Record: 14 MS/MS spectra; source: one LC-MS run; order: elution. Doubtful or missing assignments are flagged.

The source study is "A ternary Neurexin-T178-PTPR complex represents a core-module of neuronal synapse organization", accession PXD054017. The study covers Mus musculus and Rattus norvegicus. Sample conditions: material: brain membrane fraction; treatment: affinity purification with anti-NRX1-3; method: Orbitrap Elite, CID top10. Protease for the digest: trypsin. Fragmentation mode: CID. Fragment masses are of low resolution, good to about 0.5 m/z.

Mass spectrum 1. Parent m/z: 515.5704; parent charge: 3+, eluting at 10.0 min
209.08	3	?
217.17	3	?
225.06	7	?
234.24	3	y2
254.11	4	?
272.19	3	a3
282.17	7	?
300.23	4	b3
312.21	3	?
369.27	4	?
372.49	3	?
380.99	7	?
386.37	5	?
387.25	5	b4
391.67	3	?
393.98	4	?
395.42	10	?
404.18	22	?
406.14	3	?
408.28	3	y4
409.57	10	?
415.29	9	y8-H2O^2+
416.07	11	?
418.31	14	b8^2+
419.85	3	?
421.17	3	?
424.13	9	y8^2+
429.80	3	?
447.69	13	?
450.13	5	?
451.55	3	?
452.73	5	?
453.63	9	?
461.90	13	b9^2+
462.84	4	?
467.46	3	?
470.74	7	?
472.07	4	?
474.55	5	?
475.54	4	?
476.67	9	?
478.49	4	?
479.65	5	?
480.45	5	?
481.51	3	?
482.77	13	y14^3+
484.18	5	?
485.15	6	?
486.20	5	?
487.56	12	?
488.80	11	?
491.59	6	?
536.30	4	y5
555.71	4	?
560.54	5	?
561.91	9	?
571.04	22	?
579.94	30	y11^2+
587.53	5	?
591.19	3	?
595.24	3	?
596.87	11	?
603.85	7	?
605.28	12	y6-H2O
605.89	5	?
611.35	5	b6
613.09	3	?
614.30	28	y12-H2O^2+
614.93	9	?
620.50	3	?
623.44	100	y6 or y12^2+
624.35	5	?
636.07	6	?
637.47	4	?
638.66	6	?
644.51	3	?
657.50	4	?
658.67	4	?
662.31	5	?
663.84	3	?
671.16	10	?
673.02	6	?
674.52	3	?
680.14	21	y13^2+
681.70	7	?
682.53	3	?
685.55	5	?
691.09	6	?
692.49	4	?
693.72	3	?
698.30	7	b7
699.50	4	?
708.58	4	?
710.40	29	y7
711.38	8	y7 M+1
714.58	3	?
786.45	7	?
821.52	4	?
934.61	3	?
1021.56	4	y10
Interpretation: (fo)-ASLSHSSHSSQSSSK (0.45) or ASLS(fo)HSSHSSQSSSK (0.30) or AS(fo)LSHSSHSSQSSSK (0.10)
Same sequence; the site is what is uncertain.

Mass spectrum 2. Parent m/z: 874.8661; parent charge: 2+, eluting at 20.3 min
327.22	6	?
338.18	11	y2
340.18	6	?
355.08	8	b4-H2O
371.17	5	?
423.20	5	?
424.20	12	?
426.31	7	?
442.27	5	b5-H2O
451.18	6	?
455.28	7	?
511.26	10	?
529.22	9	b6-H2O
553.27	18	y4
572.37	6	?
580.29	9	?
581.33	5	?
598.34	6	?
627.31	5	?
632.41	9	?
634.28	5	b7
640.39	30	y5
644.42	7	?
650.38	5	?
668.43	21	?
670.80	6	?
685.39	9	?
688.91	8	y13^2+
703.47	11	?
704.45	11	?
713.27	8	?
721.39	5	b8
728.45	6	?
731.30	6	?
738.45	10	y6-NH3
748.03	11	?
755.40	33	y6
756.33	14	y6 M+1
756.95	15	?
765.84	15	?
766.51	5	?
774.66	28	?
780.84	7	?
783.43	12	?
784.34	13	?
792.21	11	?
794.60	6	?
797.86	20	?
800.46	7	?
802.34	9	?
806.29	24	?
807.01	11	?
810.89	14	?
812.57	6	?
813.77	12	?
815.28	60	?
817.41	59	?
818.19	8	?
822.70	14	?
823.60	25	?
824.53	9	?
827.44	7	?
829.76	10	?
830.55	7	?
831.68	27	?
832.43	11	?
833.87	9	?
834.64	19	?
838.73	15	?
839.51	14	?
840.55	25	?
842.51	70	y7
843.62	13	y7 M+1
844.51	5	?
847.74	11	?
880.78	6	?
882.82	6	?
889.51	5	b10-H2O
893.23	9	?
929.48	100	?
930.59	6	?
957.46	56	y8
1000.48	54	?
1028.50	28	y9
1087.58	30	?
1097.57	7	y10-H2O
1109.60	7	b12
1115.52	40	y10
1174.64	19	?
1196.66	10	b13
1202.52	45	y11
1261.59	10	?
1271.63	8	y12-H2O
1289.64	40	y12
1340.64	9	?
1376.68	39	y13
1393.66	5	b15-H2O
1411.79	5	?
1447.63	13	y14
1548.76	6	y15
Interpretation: AETASSSSAS(fo)SDSSQYR (0.55) or AETASSSS(fo)ASSDSSQYR (0.25)
Same sequence; the site is what is uncertain.

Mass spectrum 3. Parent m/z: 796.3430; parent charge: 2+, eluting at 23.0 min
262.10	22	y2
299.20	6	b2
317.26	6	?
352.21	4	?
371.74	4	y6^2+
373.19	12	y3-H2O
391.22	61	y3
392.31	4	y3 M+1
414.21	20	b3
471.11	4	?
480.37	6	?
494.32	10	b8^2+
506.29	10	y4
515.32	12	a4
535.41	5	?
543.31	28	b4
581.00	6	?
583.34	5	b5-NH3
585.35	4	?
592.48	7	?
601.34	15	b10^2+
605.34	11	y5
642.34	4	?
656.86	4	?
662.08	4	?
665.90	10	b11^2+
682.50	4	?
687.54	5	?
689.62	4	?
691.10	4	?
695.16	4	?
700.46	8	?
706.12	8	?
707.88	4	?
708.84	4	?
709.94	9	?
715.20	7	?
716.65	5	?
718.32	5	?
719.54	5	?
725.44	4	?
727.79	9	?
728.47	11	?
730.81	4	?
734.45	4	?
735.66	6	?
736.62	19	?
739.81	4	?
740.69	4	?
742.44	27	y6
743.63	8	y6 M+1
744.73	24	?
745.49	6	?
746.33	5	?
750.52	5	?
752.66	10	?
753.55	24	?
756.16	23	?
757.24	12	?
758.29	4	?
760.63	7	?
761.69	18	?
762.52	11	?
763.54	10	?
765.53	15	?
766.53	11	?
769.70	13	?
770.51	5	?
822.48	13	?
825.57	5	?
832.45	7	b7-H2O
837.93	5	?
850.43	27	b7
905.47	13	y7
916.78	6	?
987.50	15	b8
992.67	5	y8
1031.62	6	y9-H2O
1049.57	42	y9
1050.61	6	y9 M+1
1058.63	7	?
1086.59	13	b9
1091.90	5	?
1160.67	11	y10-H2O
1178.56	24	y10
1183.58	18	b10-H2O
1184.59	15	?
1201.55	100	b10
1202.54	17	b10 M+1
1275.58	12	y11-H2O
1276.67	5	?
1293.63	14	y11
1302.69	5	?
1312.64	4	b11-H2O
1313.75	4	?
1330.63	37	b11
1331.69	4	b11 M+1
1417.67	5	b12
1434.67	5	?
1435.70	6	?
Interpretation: (fo)-NRDEGSYHVDESR (0.85)
Chemical formula: C63H94N22O27
Precursor error: +3.5 ppm

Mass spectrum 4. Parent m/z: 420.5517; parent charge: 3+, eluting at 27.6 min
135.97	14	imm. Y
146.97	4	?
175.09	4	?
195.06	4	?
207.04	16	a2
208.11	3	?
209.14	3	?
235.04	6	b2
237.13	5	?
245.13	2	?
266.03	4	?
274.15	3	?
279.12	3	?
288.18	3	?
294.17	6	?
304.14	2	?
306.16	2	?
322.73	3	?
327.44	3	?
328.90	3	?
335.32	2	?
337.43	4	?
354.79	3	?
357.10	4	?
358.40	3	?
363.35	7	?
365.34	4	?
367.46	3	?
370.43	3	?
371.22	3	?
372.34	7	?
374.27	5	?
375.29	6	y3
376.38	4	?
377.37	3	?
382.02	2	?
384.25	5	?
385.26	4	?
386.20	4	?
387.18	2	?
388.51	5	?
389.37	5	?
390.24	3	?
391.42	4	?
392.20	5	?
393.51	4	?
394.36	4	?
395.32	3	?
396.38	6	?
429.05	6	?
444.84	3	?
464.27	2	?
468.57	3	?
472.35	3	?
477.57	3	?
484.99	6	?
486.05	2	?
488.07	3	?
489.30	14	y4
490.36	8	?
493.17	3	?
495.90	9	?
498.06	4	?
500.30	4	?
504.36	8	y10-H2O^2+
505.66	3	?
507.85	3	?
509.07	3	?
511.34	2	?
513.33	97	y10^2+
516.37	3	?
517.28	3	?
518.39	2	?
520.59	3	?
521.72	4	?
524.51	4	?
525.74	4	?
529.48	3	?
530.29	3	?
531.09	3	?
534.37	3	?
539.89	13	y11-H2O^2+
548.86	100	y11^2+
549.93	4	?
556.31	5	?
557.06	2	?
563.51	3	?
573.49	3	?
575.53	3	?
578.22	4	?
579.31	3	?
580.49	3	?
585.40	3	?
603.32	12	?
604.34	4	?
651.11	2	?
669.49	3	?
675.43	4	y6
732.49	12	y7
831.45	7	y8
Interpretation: YAGHVGSVNS(fo)IK (0.85)
Chemical formula: C55H86N16O18
Precursor error: +2.1 ppm

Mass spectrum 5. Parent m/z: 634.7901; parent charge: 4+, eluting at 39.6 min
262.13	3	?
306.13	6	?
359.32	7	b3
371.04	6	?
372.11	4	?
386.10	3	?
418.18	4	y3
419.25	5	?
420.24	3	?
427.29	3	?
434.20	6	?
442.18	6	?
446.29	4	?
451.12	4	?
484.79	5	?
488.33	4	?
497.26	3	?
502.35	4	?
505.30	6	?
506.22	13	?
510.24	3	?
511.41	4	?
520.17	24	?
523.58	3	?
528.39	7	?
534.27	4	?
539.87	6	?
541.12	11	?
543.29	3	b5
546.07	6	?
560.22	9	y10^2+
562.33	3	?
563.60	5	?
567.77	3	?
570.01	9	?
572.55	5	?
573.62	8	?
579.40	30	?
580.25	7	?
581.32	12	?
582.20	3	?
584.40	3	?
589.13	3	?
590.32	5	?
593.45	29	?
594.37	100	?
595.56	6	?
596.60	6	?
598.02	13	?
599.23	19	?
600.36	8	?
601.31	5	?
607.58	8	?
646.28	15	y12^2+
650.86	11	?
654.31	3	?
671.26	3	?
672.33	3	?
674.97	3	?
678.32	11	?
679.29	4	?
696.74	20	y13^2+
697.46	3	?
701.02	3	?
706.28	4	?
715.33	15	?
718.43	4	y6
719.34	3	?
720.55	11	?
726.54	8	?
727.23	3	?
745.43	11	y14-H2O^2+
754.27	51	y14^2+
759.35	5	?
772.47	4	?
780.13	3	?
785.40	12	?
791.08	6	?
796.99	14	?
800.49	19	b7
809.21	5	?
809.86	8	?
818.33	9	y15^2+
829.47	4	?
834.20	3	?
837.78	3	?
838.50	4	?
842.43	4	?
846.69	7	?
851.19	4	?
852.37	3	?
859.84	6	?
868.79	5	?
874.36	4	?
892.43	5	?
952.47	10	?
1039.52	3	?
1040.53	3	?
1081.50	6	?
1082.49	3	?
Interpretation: KTEPSAWTQDTGDTNAN(deam)GKDWGR (0.80) or KTEPSAWTQDTGDTN(deam)ANGKDWGR (0.05)
Same sequence; the site is what is uncertain.
From protein: Protein LYRIC (Mtdh, Q80WJ7)

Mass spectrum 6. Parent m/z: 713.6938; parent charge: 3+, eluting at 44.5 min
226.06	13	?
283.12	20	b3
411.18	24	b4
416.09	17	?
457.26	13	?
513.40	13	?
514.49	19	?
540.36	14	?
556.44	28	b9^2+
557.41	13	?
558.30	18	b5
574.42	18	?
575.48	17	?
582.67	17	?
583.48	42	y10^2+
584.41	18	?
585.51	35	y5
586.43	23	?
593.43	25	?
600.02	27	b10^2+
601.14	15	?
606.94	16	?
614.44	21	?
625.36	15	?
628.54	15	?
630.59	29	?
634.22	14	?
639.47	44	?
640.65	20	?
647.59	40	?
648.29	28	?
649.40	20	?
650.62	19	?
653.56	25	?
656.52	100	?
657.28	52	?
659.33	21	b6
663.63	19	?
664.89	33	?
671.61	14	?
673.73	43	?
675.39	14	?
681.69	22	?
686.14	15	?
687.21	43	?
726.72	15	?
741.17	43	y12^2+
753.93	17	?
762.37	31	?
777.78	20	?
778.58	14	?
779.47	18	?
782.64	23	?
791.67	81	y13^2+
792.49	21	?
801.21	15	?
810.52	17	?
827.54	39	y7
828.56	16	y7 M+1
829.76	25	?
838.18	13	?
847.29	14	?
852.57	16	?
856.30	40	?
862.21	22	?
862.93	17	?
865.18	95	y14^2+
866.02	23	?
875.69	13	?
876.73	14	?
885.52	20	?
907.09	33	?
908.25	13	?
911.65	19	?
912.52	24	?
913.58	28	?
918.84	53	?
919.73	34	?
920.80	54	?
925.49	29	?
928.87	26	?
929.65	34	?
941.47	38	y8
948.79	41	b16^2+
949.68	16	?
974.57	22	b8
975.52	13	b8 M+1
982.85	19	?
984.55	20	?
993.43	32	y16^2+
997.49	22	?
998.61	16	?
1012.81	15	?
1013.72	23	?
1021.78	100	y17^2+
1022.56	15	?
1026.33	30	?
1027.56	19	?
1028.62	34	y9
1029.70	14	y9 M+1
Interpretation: PGQQFTWEHSNLEVNKPK (0.99)
Chemical formula: C96H143N27O29
Precursor error: +2.4 ppm

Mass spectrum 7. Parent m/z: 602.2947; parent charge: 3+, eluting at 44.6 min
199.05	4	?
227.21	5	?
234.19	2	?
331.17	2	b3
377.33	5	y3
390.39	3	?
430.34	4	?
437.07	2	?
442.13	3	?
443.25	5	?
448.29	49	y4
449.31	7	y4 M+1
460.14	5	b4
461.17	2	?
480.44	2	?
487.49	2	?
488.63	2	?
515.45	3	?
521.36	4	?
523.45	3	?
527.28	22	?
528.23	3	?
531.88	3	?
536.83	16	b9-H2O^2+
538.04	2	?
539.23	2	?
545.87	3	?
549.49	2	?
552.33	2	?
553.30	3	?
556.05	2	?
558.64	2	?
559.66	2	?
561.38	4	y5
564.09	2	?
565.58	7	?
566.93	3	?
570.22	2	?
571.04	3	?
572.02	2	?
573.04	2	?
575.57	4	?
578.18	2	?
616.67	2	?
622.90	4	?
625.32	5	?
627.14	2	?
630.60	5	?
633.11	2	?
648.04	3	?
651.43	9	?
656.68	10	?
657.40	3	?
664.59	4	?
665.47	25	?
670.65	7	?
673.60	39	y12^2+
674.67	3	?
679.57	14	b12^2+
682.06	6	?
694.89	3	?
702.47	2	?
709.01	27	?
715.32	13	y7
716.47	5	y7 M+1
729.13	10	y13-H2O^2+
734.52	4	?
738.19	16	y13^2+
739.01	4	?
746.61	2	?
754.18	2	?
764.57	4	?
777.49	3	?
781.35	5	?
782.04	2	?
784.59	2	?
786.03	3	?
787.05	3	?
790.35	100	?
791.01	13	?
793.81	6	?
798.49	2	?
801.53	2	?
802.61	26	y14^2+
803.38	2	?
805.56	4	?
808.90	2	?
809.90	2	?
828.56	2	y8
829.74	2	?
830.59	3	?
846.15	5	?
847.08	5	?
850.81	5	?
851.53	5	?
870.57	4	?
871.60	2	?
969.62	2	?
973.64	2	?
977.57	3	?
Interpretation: NSEEPYKEID(-h2o)GIATTR (0.80)

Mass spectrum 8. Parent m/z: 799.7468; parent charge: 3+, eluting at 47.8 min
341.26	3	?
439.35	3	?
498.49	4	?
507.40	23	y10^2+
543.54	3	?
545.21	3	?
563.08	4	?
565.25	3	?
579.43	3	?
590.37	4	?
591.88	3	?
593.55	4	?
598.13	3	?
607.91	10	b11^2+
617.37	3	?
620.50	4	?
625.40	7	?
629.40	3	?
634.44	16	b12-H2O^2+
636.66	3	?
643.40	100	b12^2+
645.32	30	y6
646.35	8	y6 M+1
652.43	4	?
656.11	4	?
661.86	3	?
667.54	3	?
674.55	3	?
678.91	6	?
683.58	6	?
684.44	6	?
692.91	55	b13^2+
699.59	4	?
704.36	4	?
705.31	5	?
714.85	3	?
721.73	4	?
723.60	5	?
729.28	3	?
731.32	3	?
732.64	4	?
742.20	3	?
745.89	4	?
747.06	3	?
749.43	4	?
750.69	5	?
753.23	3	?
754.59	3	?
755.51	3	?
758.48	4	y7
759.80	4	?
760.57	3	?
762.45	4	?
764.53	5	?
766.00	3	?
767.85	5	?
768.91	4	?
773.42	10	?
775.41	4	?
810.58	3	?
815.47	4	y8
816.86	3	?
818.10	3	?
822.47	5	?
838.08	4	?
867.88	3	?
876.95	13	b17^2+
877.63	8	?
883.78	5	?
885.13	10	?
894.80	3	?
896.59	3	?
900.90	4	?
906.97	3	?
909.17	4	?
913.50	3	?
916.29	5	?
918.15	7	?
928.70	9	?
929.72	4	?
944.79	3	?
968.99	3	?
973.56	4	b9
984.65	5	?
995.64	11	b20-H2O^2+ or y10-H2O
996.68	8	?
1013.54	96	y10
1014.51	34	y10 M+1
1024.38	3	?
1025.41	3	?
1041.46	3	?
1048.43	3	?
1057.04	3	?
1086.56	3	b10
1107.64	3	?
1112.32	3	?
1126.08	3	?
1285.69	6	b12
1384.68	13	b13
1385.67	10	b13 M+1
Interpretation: VTTSC(pam)PQQGLQAVPTGIPASSQR (0.70)

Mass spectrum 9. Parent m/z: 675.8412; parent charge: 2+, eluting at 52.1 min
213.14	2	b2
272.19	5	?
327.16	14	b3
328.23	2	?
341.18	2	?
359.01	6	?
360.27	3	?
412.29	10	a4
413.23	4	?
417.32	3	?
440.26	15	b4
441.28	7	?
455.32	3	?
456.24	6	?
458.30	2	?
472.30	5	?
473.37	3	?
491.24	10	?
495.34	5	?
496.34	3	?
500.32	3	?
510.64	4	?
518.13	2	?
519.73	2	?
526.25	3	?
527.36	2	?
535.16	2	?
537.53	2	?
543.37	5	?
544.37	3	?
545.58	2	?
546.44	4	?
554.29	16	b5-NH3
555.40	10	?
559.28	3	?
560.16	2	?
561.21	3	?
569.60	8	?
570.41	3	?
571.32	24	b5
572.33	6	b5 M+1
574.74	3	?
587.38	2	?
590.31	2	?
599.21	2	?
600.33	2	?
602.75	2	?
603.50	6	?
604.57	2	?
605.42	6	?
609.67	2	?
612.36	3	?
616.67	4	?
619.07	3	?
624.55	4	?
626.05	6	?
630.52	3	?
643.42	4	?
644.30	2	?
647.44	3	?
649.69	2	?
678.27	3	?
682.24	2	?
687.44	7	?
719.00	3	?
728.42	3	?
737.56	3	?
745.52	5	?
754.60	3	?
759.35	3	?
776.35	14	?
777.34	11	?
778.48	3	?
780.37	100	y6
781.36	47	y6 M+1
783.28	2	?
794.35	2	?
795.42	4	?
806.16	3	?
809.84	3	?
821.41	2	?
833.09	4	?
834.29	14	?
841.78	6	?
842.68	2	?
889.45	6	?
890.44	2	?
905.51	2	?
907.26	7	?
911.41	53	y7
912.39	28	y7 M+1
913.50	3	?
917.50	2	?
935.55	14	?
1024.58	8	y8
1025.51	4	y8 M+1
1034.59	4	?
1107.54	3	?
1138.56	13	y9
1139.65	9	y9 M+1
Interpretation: LVNIMPYES(fo)TR (0.50) or LVNIMPYEST(fo)R (0.25)
Same sequence; the site is what is uncertain.

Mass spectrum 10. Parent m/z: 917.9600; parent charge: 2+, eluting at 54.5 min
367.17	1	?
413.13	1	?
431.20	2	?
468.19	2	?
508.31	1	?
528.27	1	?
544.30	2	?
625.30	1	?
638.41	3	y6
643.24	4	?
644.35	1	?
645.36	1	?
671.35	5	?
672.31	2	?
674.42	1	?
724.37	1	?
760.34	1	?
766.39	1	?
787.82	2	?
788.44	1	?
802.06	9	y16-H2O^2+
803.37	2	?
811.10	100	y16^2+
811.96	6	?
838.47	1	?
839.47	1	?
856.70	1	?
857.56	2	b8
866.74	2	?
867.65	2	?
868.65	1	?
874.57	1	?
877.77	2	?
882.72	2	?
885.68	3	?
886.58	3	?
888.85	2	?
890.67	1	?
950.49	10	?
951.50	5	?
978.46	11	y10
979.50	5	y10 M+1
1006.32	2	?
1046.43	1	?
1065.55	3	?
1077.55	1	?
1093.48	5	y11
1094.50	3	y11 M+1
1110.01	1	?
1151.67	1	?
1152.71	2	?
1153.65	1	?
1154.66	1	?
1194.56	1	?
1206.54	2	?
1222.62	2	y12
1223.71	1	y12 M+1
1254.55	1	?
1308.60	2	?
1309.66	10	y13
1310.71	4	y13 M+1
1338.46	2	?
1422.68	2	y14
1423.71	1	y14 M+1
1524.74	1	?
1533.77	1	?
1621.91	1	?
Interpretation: TLPTLSEDPS(fo)GAGITGYK (0.85)
Chemical formula: C80H127N19O30
Precursor error: +3.2 ppm
From protein: Transient receptor potential cation channel subfamily V member 2 (Trpv2, Q9WTR1)

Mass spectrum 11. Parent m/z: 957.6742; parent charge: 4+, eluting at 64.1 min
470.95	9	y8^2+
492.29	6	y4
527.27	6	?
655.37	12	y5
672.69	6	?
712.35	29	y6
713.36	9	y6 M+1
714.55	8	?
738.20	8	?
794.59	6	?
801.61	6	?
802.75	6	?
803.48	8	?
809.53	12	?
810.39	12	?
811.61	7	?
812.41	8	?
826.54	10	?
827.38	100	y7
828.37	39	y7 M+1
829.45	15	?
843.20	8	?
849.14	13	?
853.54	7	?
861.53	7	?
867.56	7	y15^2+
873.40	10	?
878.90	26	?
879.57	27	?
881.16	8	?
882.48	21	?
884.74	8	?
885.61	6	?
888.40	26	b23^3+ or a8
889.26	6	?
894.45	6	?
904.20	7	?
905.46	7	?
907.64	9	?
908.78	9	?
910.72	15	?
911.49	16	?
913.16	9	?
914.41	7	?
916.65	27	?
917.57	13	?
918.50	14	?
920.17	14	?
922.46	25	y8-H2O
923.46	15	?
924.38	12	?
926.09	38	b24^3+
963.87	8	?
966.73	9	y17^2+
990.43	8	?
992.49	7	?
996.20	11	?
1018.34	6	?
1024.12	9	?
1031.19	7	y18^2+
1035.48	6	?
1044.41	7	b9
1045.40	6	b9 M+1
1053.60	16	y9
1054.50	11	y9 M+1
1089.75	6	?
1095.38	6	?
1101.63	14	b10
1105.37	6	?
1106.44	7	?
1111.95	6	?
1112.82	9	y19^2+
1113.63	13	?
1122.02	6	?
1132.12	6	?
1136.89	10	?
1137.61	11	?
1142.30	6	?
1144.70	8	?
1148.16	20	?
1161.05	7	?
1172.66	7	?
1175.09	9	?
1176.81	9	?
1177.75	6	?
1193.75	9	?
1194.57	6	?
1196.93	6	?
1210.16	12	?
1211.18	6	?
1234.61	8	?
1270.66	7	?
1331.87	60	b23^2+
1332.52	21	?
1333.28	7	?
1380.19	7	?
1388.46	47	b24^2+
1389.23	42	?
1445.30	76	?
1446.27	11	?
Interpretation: LHMSNMSDQGPYNEYEPTHEGPFIIIN(deam)GYGQC(cam)K (0.95)
Chemical formula: C167H243N43O55S3
Precursor error: -0.6 ppm
From protein: Leucine-rich repeat transmembrane neuronal protein 2 (Lrrtm2, Q8BGA3)

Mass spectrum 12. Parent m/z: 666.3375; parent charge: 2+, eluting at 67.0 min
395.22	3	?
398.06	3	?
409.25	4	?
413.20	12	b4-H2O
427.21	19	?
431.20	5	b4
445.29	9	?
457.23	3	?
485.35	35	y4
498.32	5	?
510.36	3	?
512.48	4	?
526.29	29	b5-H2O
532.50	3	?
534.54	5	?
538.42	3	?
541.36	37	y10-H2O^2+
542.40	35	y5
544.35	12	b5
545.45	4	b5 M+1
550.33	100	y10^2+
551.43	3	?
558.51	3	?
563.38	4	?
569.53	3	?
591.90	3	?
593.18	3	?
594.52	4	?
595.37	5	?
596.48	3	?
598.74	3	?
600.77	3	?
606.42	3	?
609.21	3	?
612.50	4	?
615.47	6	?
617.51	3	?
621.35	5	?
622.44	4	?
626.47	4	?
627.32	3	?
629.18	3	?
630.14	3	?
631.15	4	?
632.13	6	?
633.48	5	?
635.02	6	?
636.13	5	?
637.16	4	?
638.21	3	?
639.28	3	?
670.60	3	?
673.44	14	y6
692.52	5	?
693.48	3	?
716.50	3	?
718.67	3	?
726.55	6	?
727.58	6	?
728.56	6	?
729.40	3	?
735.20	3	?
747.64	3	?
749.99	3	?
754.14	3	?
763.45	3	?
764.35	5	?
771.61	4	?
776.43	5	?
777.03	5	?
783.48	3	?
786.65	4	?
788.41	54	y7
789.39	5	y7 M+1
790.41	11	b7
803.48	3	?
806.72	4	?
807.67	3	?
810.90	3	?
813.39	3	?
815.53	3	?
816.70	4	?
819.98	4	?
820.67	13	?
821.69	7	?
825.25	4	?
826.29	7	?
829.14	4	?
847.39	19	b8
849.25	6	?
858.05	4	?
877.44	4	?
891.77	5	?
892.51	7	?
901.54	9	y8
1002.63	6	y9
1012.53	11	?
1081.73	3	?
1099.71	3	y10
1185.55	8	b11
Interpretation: (fo)-GFPTIDMGPQLK (0.85)
Chemical formula: C60H94N14O18S
Precursor error: +1.0 ppm

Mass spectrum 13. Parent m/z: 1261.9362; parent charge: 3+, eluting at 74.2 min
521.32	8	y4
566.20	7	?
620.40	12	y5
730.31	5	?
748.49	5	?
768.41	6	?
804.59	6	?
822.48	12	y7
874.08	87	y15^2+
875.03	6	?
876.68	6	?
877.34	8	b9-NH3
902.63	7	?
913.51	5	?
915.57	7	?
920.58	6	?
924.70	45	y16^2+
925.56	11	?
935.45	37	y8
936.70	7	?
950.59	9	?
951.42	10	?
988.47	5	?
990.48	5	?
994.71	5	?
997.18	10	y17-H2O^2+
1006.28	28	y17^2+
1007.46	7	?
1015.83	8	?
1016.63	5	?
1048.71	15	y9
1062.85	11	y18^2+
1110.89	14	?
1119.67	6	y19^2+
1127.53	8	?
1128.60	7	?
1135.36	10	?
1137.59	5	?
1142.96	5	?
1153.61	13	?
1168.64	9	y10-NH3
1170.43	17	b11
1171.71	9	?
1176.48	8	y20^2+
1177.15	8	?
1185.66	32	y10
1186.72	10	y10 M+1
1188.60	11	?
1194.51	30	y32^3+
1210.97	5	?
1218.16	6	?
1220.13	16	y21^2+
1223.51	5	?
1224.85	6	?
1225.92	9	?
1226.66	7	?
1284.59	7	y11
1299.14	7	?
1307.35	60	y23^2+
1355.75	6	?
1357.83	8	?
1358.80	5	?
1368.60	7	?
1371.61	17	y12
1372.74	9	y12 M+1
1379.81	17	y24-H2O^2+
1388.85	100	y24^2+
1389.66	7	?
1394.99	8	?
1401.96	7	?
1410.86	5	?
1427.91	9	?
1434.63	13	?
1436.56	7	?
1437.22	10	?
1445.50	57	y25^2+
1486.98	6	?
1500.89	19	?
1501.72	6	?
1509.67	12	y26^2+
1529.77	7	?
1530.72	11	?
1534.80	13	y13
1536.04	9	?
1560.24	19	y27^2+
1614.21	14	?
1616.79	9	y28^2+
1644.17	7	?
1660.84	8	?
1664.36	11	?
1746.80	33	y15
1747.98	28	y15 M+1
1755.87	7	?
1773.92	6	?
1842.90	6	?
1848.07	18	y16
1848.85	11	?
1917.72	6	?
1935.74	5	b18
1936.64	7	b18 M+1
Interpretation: SDFGGSNTQLYSSSNNLYTPDYSVHILSDVQFVK at M+1 (0.90) or SDFGGSNTQLYSSSN(deam)NLYTPDYSVHILSDVQFVK (0.05)
The 1 Da shift has two readings: isotope or deamidation.
Chemical formula: C168H248N42O58
From protein: Metal transporter CNNM1 (Cnnm1, Q0GA42)

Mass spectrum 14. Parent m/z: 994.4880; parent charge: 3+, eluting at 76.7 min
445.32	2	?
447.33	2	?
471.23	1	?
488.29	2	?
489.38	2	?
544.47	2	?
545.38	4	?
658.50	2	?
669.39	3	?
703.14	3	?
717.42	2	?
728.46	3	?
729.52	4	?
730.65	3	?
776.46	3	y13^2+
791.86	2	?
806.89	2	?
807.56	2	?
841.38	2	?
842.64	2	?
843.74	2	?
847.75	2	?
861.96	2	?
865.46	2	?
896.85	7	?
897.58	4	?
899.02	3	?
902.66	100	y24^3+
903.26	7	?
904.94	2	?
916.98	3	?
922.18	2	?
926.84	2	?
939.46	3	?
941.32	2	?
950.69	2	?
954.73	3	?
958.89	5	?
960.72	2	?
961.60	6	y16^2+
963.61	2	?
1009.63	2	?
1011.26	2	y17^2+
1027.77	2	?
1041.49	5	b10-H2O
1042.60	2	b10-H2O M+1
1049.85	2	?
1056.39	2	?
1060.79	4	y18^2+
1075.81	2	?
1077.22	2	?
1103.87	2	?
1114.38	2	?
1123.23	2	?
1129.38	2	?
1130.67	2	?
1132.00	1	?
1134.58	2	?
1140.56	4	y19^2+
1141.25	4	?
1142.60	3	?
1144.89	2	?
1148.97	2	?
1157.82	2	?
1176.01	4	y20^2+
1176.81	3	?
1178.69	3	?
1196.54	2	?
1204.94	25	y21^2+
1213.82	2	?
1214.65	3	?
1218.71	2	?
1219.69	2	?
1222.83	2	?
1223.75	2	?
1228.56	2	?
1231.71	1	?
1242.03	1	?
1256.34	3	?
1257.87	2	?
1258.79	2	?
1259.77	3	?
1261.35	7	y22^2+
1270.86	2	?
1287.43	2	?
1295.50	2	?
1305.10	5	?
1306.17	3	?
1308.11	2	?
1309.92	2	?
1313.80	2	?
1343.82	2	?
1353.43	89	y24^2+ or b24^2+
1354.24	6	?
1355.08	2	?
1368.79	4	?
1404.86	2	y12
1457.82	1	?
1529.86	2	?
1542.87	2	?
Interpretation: FQPSLGAC(cam)VVELQFPSHWFSQSATTR at M+1 (0.99)
Chemical formula: C135H198N36O39S
From protein: Transmembrane protein 132A (Tmem132a, Q922P8)